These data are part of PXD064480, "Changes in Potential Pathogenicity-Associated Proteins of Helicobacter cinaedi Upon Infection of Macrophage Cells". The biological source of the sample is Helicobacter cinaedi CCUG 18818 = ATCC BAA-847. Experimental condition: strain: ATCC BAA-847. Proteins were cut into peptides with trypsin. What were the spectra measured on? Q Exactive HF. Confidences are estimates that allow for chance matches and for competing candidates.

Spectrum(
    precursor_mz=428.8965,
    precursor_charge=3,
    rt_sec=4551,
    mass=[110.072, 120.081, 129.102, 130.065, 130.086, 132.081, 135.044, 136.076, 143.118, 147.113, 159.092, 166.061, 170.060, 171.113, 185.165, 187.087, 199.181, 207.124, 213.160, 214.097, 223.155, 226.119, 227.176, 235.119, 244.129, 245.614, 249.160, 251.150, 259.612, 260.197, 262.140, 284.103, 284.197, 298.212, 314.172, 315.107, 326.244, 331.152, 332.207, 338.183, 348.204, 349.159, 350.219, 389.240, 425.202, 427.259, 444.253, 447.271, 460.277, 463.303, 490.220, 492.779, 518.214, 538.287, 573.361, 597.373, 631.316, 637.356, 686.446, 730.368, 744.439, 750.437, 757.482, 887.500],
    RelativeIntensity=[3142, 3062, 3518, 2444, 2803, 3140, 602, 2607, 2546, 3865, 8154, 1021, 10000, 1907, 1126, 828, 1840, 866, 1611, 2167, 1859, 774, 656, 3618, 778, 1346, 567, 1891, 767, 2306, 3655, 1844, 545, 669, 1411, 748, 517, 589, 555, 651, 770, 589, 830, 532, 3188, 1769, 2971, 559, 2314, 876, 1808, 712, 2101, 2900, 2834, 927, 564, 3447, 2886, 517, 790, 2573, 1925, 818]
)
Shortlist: {"WNPHIVLYDK": "99%"}
Modifications: none | Molecular formula: C62H89N15O15 | Theoretical neutral mass: 1283.6663 Da | Error: +1.1 ppm | Share of listed intensity explained: 45% | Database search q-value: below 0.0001 | Protein's organism: Helicobacter cinaedi | Observed mass: 1283.668 Da
Annotated peaks:
y1+ 147.113
y2+ 262.140
y3+ 425.202
y4+ 538.287
y5+ 637.356
y6+ 750.437
y7+ 887.500
y7++ 444.253
y8++ 492.779
y1-H2O+ 129.102
y1-NH3+ 130.086
y2-H2O+ 244.129
b2-NH3+ 284.103
b4-NH3+ 518.214
b4-NH3++ 259.612
b6-NH3+ 730.368
internal IVL 326.244
internal PHI 348.204
internal NPH 349.159
internal HIV 350.219
internal PHIV 447.271
internal HIVL 463.303
imm(H) 110.072
imm(Y) 136.076
imm(W) 159.092
Likely co-fragmented peptide: VAIIAELK, 2+, precursor 428.78. Ions: b2+ 171.113, y2+ 260.197, b3+ 284.197, y3+ 389.240, y4+ 460.277, y5+ 573.361, y6+ 686.446, y7+ 757.482